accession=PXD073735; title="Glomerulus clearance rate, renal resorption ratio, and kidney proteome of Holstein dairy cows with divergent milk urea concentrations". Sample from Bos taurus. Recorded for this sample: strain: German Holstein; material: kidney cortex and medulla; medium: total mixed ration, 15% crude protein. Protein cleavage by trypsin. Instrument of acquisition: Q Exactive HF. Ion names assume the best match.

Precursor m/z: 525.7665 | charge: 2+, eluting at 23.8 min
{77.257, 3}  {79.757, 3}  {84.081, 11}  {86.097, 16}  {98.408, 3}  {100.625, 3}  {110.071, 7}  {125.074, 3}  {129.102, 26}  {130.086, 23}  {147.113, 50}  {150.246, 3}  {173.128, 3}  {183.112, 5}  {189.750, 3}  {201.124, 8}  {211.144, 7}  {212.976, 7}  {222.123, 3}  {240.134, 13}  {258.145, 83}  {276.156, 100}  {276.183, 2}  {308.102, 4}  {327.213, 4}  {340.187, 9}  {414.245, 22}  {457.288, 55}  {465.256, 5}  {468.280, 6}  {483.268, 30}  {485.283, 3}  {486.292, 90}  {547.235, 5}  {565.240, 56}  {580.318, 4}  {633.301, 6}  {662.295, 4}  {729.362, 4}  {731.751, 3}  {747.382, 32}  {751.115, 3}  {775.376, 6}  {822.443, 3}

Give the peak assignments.
- y2, 276.156
- y4, 486.292
- b3, 258.145
- b5, 565.240
- y1, 147.113
- a7, 747.382
- y1-H2O, 129.102
- y1-NH3, 130.086
- b4, 414.245
- Imm-L/I, 86.097
- b3-H2O, 240.134
- Imm-K-NH3, 84.081
- PIE internal, 340.187
- PI internal, 211.144
- b7, 775.376
- y4-H2O, 468.280
- b5-H2O, 547.235
- RC[Trioxidation] internal, 308.102
- GIR internal, 327.213
- b6, 662.295

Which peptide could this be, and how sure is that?
#1 SGIRC[Trioxidation]PIEK	85%